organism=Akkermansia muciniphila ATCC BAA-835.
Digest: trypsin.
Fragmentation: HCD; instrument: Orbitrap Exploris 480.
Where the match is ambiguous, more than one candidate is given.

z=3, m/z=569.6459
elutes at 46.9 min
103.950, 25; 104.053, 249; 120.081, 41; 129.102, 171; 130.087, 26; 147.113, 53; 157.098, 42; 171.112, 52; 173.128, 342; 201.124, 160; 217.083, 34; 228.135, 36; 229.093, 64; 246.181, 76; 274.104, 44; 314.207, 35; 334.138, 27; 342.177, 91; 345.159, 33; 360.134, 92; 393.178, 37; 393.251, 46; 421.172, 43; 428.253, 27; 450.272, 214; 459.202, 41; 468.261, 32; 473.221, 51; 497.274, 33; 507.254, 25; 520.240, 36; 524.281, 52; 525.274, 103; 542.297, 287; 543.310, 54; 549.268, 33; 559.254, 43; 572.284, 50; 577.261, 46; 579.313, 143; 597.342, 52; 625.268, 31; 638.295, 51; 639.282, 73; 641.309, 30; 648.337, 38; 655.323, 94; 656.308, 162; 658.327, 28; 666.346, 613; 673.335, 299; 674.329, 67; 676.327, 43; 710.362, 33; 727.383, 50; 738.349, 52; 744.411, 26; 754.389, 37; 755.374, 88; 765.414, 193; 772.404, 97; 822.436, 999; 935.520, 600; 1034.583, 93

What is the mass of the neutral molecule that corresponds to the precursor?
1705.916 Da, where the mass equals 3 times (m/z − 1.00728).

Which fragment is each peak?
822.436 → y8
666.346 → y6
935.520 → y9
173.128 → a2
673.335 → b6
542.297 → b5
104.053 → imm. M
450.272 → y4
765.414 → y7
129.102 → y1-H2O
656.308 → b6-NH3
201.124 → b2
579.313 → y5
772.404 → b7
655.323 → b6-H2O
1034.583 → y10
360.134 → NNM internal
342.177 → LNN internal
755.374 → b7-NH3
246.181 → y2
229.093 → NN internal
147.113 → y1
171.112 → IG internal
524.281 → b5-H2O
473.221 → LNNM internal
393.251 → y3
274.104 → SEG internal
421.172 → SEGF internal
157.098 → GV internal
120.081 → imm. F
459.202 → NNMV internal
648.337 → y6-H2O
754.389 → b7-H2O
228.135 → LN internal
314.207 → b3
217.083 → SE internal
345.159 → NMV internal
468.261 → y9++
334.138 → EGF internal
428.253 → b4
744.411 → a7
130.087 → y1-NH3

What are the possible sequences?
#1 SLLNNMVIGVSEGFVK 99%

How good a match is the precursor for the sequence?
Calculated m/z: 569.6430; error: +5.0 ppm.